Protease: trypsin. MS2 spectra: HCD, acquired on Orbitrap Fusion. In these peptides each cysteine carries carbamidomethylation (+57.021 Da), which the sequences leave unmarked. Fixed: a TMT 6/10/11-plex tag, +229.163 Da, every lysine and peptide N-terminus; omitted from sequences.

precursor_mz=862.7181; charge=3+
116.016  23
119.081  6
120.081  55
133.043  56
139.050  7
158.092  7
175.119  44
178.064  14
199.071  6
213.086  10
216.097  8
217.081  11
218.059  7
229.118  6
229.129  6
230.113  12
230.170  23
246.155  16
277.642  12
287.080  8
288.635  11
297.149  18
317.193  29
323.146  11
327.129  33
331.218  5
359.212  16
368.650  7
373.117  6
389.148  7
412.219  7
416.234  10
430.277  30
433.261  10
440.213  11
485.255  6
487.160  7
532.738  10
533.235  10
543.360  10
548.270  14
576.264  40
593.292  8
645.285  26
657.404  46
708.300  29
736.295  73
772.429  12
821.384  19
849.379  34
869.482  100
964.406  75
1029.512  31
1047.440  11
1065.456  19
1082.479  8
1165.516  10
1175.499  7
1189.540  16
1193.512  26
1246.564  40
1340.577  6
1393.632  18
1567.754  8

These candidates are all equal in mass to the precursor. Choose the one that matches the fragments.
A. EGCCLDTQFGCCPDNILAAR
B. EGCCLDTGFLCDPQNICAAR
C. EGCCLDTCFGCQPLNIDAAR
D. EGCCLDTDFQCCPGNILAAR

Selected: A, EGCCLDTQFGCCPDNILAAR. In terms of matched b and y ions, the counts are 21 for A, 10 for B, 12 for C and 13 for D.

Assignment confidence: confident, 99%
Ions assigned:
175.119: y1+
246.155: y2+
317.193: y3+
430.277: y4+
543.360: y5+
657.404: y6+
772.429: y7+
869.482: y8+
1029.512: y9+
1189.540: y10+
1246.564: y11+
1393.632: y12+
359.212: b1+
416.234: b2+
576.264: b3+
736.295: b4+
849.379: b5+
964.406: b6+
1065.456: b7+
1193.512: b8+
1340.577: b9+
158.092: y1-NH3+
229.129: y2-NH3+
1047.440: b7-H2O+
1175.499: b8-H2O+
331.218: a1+
548.270: a3+
708.300: a4+
821.384: a5+
1165.516: a8+
199.071: int. DT-H2O
213.086: int. PD
217.081: int. DT
218.059: int. GC
229.118: int. LD
230.113: int. TQ
327.129: int. PDN
373.117: int. CPD
389.148: int. CLD
440.213: int. PDNI
487.160: int. CPDN
120.081: imm F
133.043: imm C(cam)
230.170: whole tag